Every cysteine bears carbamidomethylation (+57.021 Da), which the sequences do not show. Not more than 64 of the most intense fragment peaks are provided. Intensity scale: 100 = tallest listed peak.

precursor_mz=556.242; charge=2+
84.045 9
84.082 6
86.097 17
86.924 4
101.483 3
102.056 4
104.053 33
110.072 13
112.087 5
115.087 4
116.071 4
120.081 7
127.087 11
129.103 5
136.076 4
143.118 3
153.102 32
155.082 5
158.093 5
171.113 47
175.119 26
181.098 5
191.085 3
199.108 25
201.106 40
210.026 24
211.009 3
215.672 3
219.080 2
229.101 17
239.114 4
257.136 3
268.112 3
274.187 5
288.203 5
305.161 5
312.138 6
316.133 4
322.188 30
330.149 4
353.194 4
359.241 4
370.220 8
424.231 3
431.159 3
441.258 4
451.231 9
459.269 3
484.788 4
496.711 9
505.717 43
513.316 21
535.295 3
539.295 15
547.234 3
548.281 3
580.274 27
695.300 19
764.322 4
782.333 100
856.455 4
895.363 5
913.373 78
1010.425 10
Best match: TPMSDEEFR
Reliability: 99%
Modifications: none
Theoretical neutral mass: 1110.4652 Da
Explained intensity: 71%
Cleavages seen: 8 of 8
Organism: Candidatus Nitrospira
Measured neutral mass: 1110.469 Da
Stretches of unproven order: none
Fragment assignments:
84.045 9 imm E-H2O
84.082 6 ?
86.097 17 ?
86.924 4 ?
101.483 3 ?
102.056 4 imm E
104.053 33 imm M
110.072 13 ?
112.087 5 imm R-NH3
115.087 4 ?
116.071 4 ?
120.081 7 imm F
127.087 11 ?
129.103 5 ?
136.076 4 ?
143.118 3 ?
153.102 32 ?
155.082 5 ?
158.093 5 y1-NH3+
171.113 47 a2+
175.119 26 y1+
181.098 5 b2-H2O+
191.085 3 int MS-CO
199.108 25 b2+
201.106 40 int PM-CO
210.026 24 ?
211.009 3 ?
215.672 3 ?
219.080 2 int MS
229.101 17 int PM
239.114 4 ?
257.136 3 ?
268.112 3 ?
274.187 5 ?
288.203 5 ?
305.161 5 y2-NH3+
312.138 6 b3-H2O+
316.133 4 int PMS
322.188 30 y2+
330.149 4 b3+
353.194 4 ?
359.241 4 ?
370.220 8 ?
424.231 3 ?
431.159 3 int PMSD
441.258 4 ?
451.231 9 y3+
459.269 3 ?
484.788 4 ?
496.711 9 y8-H2O++
505.717 43 y8++
513.316 21 ?
535.295 3 ?
539.295 15 ?
547.234 3 prec-H2O++
548.281 3 ?
580.274 27 y4+
695.300 19 y5+
764.322 4 y6-H2O+
782.333 100 y6+
856.455 4 ?
895.363 5 y7-H2O+
913.373 78 y7+
1010.425 10 y8+

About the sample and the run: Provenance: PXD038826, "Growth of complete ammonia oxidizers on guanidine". The sample was obtained from Candidatus Nitrospira inopinata. Proteolytic enzyme: trypsin. Acquired on Q Exactive HF with HCD.